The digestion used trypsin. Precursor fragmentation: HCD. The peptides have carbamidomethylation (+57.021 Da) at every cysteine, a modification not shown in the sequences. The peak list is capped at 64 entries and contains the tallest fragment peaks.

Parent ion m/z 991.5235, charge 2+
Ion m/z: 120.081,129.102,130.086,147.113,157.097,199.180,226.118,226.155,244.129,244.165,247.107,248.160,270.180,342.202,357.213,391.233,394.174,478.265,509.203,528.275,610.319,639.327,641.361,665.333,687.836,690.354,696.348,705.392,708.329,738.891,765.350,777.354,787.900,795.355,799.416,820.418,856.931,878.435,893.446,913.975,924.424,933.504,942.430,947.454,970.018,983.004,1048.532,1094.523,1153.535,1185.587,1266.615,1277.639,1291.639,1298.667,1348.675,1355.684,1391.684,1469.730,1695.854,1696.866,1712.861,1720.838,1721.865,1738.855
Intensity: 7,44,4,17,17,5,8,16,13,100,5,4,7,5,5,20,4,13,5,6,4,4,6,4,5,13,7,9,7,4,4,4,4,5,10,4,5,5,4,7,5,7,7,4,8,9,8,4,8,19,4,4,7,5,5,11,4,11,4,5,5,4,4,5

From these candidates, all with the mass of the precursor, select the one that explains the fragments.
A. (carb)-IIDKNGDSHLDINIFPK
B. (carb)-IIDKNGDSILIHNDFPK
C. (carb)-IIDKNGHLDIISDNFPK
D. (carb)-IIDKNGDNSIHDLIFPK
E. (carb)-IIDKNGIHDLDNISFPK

The answer is E, (carb)-IIDKNGIHDLDNISFPK.

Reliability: 0.99
Peak labels: y_2 (244.165); a_1 (129.102); y_3 (391.233); y_10 (1185.587); b_1 (157.097); y_1 (147.113); y_2-18 (226.155); y_4 (478.265); int DK (244.129); y_13 (1469.730); y_12 (1355.684); y_14^2+ (799.416); y_6 (705.392); precursor-17^2+ (983.004); y_9 (1048.532); b_12^2+ (696.348); y_8 (933.504); imm. F (120.081); b_2 (270.180); y_15 (1712.861); y_15^2+ (856.931); y_11 (1298.667); a_3 (357.213); b_15 (1738.855); b_12-17^2+ (687.836); y_1-17 (130.086); b_11 (1277.639); y_7 (820.418); b_14-17^2+ (787.900); b_5-17 (610.319); b_11^2+ (639.327); b_12 (1391.684)